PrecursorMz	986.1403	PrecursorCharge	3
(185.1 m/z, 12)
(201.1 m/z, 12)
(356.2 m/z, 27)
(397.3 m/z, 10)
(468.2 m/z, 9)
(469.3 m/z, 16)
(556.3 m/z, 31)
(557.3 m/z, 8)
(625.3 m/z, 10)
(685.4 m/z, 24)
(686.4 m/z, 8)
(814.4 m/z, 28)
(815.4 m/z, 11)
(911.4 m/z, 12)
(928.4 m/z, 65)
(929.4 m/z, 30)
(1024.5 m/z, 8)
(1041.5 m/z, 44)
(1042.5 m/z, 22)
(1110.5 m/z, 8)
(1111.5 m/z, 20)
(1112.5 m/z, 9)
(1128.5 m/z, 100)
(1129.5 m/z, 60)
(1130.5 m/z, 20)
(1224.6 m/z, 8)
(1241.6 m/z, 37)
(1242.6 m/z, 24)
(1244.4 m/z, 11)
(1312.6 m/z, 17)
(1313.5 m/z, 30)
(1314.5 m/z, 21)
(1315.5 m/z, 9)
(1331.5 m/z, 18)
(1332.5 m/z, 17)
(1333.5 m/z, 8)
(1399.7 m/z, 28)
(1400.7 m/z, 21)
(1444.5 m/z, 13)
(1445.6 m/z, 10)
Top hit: GFGYAEFEDLDSLLSALSLNEESLGNR(+10.01) - 0.99
Theoretical neutral mass: 2955.4013 Da
Explained intensity: 85%
Source protein: Eukaryotic translation initiation factor 4B (EIF4B, P23588)
Location: 138-164
Species: Homo sapiens
Stretches of unproven order: G1-E6, F7-D11, G25-N26
Peak annotations: y1 = 185.1; y3 = 356.2; y4 = 469.3; y5 = 556.3; y6 = 685.4; y7 = 814.4; y8 = 928.4; y9 = 1041.5; y10 = 1128.5; y11 = 1241.6; y12 = 1312.6; y13 = 1399.7; b6 = 625.3; b11 = 1244.4; b12 = 1331.5; b13 = 1444.5; y8-NH3 = 911.4; y9-NH3 = 1024.5; y10-H2O = 1110.5; y11-NH3 = 1224.6; b12-H2O = 1313.5; a5 = 468.2; y10-NH3 or b10-H2O = 1111.5; y5 isotope = 557.3; y6 isotope = 686.4; y7 isotope = 815.4; y8 isotope = 929.4; y9 isotope = 1042.5; y11 isotope = 1242.6; b12-H2O isotope = 1314.5; b12 isotope = 1332.5; y13 isotope = 1400.7; b13 isotope = 1445.6

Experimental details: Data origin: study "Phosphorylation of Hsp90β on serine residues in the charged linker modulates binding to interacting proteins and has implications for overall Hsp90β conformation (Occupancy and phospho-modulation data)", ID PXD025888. The material is from Homo sapiens. The spectra were recorded on Orbitrap Fusion. MS2 resolution: low (0.5 m/z tolerance).